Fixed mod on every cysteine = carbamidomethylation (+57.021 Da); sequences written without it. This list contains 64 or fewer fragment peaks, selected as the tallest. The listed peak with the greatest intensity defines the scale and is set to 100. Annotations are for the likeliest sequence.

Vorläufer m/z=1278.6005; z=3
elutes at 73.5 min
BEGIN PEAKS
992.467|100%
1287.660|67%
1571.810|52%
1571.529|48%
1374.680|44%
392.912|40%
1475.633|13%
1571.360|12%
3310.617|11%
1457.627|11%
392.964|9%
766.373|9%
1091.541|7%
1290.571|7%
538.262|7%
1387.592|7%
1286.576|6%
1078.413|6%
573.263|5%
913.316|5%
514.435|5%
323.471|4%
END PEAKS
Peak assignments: 538.262 -> y(4), 766.373 -> y(6), 992.467 -> y(8), 1091.541 -> y(9), 1287.660 -> y(11), 1374.680 -> y(12), 1457.627 -> b(14)-NH3
Matches: {"ADSLTGDENHFTVSPGDSMLTGGGISPVVPELDSFER": "60%"}
Precursor neutral mass: 3832.780 Da

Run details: Sample organism: Schistosoma mansoni. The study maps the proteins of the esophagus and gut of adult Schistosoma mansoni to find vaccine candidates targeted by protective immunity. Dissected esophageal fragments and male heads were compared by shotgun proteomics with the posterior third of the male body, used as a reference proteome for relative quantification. Sample details: material: esophageal fragment; time: adult, 45 days after mouse infection. The protease here was trypsin.